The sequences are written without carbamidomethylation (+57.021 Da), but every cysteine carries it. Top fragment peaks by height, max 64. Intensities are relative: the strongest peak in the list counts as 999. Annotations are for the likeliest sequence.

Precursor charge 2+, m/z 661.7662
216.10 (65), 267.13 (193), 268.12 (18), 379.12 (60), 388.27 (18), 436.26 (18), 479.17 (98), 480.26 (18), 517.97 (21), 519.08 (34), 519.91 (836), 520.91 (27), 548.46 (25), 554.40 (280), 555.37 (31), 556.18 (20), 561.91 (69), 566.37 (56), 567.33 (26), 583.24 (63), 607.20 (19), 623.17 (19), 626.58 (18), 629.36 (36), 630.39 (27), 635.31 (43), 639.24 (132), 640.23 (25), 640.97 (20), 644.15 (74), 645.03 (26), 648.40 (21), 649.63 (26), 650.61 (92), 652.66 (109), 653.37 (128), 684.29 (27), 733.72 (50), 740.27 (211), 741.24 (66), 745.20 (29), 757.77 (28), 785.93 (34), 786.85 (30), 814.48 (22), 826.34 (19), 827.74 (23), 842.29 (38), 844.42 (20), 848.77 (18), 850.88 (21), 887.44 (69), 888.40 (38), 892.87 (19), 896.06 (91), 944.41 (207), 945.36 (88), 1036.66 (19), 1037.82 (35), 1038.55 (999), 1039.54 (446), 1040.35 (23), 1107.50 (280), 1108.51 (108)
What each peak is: [(479.17, "y4+"), (639.24, "y5+"), (740.27, "y6+"), (887.44, "y7+"), (944.41, "y8+"), (1107.50, "y9+"), (554.40, "y9++"), (216.10, "b2+"), (379.12, "b3+"), (583.24, "b5+"), (684.29, "b6+"), (844.42, "b7+"), (826.34, "b7-H2O+"), (652.66, "precursor-H2O++"), (480.26, "y4+ M+1"), (640.23, "y5+ M+1"), (741.24, "y6+ M+1"), (888.40, "y7+ M+1"), (945.36, "y8+ M+1"), (1108.51, "y9+ M+1")]
Putative peptide: SQYGFTCGCSR
P(correct): 0.99
Molecular formula: C53H79N17O19S2 | Precursor mass error: -0.1 ppm | Bonds covered: 6 of 10 | Protein: Uncharacterized protein (CHLRE_12g510550v5, A0A2K3D2L5) | Position in protein: 627-637 | Taxon: Chlamydomonas reinhardtii | Neutral mass: 1321.518 Da | Order not fixed by the main ion series: S1-Q2, G8-R11

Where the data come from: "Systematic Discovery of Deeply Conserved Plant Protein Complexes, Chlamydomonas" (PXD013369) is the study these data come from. Sample source (organism): Chlamydomonas reinhardtii. Recorded for this sample: run type: fraction series; strain: UTEX 2337 (cell wall-less); material: whole cells; extract: nuclear extract (CelLytic PN kit); method: size exclusion fractionation (BioSep-SEC-s4000), Orbitrap Fusion; fraction: 27. Digest: trypsin. Low-resolution MS/MS; allow 0.5 m/z on fragment masses.